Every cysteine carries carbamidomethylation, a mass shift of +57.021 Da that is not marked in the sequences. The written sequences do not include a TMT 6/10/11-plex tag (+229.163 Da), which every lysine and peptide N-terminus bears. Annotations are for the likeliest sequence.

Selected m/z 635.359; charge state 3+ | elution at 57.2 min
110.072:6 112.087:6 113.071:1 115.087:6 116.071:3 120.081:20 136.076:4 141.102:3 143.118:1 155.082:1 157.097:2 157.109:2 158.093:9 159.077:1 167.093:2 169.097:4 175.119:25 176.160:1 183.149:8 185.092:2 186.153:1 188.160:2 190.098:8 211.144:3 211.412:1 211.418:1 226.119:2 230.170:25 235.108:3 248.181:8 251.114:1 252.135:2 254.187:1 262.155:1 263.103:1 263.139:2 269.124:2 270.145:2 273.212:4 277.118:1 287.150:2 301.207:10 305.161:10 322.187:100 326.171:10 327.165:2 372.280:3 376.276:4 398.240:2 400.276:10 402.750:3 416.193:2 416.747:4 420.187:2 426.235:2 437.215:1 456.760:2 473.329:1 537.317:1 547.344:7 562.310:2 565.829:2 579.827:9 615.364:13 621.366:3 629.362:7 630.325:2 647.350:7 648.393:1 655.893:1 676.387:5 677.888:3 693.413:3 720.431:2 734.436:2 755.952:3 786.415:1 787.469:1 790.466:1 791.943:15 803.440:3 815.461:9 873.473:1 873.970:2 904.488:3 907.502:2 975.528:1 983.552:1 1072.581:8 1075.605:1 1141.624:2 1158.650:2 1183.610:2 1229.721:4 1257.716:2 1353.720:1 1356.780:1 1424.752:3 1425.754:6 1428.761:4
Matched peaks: 175.12 (y1) | 322.19 (y2) | 437.22 (y3) | 647.35 (y5) | 803.44 (y7) | 904.49 (y8) | 975.53 (y9) | 1072.58 (y10) | 301.21 (b1) | 400.28 (b2) | 547.34 (b3) | 676.39 (b4) | 416.75 (b5²⁺) | 1158.65 (b9) | 579.83 (b9²⁺) | 1257.72 (b10) | 629.36 (b10²⁺) | 677.89 (b11²⁺) | 734.44 (b12²⁺) | 791.94 (b13²⁺) | 157.11 (y1-H2O) | 158.09 (y1-NH3) | 305.16 (y2-NH3) | 420.19 (y3-NH3) | 630.33 (y5-NH3) | 786.42 (y7-NH3) | 815.46 (b5-NH3) | 456.76 (b6-NH3²⁺) | 983.55 (b7-NH3) | 1141.62 (b9-NH3) | 273.21 (a1) | 372.28 (a2) | 648.39 (a4) | 1229.72 (a10) | 141.10 (internal PA-CO) | 157.10 (internal GV) | 159.08 (internal TG) | 169.10 (internal PA) | 183.15 (internal PI-CO) | 211.14 (internal PI) | 235.11 (internal DF-CO) | 252.14 (internal PAT-H2O) | 263.10 (internal DF) | 270.15 (internal PAT) | 277.12 (internal FE) | 326.17 (internal PID) | 327.17 (internal PATG) | 426.24 (internal PATGV) | 112.09 (imm(R-NH3)) | 120.08 (imm(F)) | 230.17 (whole tag)
First choice: AVFERPATGVPIDFR, very strong, 99%
Modifications: only the fixed ones
Chemical formula: C85[13C]4H139N22[15N]O23
Matched intensity: 75%
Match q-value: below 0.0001
Measured neutral mass: 1903.055 Da
Order not fixed by the main ion series: none

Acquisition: Sampled organism(s): Synechococcus elongatus PCC 7942 = FACHB-805. Experimental condition: strain: PCC 7942. Proteolysis: trypsin. Mass spectrometer used: Q Exactive HF.